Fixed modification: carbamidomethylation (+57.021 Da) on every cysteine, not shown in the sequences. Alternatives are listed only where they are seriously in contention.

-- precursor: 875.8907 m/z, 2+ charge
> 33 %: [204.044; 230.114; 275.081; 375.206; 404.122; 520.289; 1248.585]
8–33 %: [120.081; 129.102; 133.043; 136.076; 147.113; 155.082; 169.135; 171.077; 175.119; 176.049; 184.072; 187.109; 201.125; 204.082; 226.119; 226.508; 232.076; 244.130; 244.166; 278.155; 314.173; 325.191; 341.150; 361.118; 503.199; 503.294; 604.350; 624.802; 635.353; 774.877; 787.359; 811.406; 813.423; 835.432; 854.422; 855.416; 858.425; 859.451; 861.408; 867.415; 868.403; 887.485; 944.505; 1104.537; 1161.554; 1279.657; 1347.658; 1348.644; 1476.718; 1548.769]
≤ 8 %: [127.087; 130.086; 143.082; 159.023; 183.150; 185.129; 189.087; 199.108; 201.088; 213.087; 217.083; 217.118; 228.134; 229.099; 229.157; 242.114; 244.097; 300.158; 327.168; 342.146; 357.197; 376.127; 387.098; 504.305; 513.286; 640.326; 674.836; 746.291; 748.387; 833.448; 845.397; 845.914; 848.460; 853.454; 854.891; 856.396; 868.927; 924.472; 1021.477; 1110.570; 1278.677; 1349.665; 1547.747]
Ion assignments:
129.102 → y1-H2O
130.086 → y1-NH3
133.043 → immonium C(cam)
147.113 → y1
176.049 → a1
204.044 → b1
226.119 → internal VSG-H2O
244.130 → internal VSG
275.081 → b2
278.155 → y2
300.158 → internal AEV
357.197 → y3-H2O
375.206 → y3
376.127 → a3
404.122 → b3
503.199 → b4
503.294 → y4
513.286 → internal PWTK
604.350 → y5
624.802 → y11++
887.485 → y7
944.505 → y8
1104.537 → y9
1161.554 → y10
1248.585 → y11
1347.658 → y12
1476.718 → y13
1547.747 → y14
Possible sequences: {"(carb)-CAEVSGCGPWTKPMK": 0.90}
Modified residues: carbamylation on the N-terminus | Molecular formula: C73H115N21O23S3 | Mass error: +1.8 ppm | Intensity explained: 43% | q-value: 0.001 | Neutral mass: 1749.767 Da

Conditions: Species of origin: Sporothrix sp. EVs lyophilized, bead-lysed in 8 M urea, reduced (DTT), alkylated (iodoacetamide), trypsin-digested, stage-tip desalted; nanoLC C18 90-min gradient on Orbitrap Exploris 480, DDA with HCD. The proteins underwent trypsin digestion. These are HCD spectra acquired on Orbitrap Exploris 480.